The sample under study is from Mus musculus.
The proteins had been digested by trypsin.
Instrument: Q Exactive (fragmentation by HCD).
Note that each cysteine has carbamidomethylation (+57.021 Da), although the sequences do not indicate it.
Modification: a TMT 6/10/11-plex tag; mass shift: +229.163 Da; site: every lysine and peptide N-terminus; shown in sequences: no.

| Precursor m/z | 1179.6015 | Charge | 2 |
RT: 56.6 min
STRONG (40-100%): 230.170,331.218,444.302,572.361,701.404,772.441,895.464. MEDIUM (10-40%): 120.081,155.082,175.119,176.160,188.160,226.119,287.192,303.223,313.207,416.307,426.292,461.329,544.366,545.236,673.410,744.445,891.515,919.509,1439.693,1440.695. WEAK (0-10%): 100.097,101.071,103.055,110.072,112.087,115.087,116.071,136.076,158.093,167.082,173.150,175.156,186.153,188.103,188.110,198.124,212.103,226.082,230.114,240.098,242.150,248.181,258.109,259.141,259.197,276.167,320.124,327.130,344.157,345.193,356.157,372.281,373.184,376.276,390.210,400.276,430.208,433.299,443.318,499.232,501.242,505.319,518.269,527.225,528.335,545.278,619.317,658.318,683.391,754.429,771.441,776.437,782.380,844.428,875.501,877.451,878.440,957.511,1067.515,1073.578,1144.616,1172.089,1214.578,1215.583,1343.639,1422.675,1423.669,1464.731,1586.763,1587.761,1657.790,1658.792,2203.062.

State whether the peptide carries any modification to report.
No, none to report.

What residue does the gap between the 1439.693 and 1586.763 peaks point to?
A difference of 147.070 is observed; it matches phenylalanine (F), residue mass 147.068.

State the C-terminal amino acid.
Arginine (R).

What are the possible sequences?
1. TLQEAFPGAFGDLYTQNTR | confident

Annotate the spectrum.
701.404 -> b4, 230.170 -> whole tag, 772.441 -> b5, 331.218 -> b1, 572.361 -> b3, 444.302 -> b2, 895.464 -> y7, 919.509 -> b6, 303.223 -> a1, 1440.695 -> y13 13C, 673.410 -> a4, 891.515 -> a6, 1439.693 -> y13, 120.081 -> immonium F, 416.307 -> a2, 175.119 -> y1, 544.366 -> a3, 744.445 -> a5, 545.236 -> int PGAFGD, 226.119 -> int PGA, 155.082 -> int PG, 426.292 -> b2-H2O, 373.184 -> y3-NH3, 136.076 -> immonium Y, 158.093 -> y1-NH3, 619.317 -> y5, 1067.515 -> y9, 230.114 -> int TQ, 320.124 -> int FGD, 782.380 -> y6, 276.167 -> y2, 112.087 -> immonium R-NH3, 390.210 -> y3, 1587.761 -> y14 13C, 430.208 -> int PGAFG, 683.391 -> b4-H2O, 1586.763 -> y14, 101.071 -> immonium Q, 518.269 -> y4, 1657.790 -> y15, 1423.669 -> y13-NH3 13C, 1422.675 -> y13-NH3, 878.440 -> y7-NH3, 242.150 -> int LQ, 259.141 -> y2-NH3, 754.429 -> b5-H2O, 1215.583 -> y10 13C, 1073.578 -> b8, 212.103 -> int TQ-H2O, 258.109 -> int QE, 1214.578 -> y10, 877.451 -> y7-H2O, 344.157 -> int TQN, 1144.616 -> b9, 501.242 -> y4-NH3, 240.098 -> int QE-H2O

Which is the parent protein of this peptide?
Glypican-1 (Gpc1, Q9QZF2), residues 121 to 139.

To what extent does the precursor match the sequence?
Taking 1179.6000 as the calculated m/z, the error equals +1.3 ppm.

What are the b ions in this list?
b1, b2, b3, b4, b5, b6, b8 and b9.

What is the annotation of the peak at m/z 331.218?
The peak at m/z 331.218 is assigned to b1, which represents the first residue (T), charge 1+.